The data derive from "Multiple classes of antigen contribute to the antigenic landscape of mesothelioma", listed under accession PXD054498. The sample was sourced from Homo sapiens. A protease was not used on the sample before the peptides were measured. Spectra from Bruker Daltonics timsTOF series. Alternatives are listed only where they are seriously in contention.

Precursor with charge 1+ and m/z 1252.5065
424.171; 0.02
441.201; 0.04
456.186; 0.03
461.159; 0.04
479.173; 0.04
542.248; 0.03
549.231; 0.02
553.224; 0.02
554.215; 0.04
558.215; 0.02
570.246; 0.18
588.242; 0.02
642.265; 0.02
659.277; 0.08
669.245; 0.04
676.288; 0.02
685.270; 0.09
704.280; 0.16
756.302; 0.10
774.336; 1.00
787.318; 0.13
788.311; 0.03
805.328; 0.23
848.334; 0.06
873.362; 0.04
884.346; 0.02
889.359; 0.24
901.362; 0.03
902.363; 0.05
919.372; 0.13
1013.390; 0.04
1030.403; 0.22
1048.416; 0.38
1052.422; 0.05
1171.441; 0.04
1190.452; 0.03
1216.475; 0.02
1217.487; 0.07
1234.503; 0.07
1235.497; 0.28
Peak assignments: {"y4": 549.231, "y6": 774.336, "y7": 889.359, "y8": 1052.422, "b4": 479.173, "b6": 704.280, "b7": 805.328, "b8": 919.372, "b9": 1048.416, "y5-H2O": 659.277, "b5-H2O": 558.215, "b7-H2O": 787.318, "b7-NH3": 788.311, "b8-H2O": 901.362, "b9-H2O": 1030.403, "a6": 676.288, "internal PQTN": 441.201, "internal PQTNE": 570.246}
Best hit: EAYDPQTNEW
ID confidence: 99%
Chemical formula: C55H73N13O21; Calculated monoisotopic mass: 1251.5044 Da; Error: -4.1 ppm; Intensity explained: 72%; Cleavages seen: 7 of 9; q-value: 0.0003; Source protein: Kelch-like protein 5 (KLHL5, Q96PQ7); Position in protein: 726-735; Precursor neutral mass: 1251.499 Da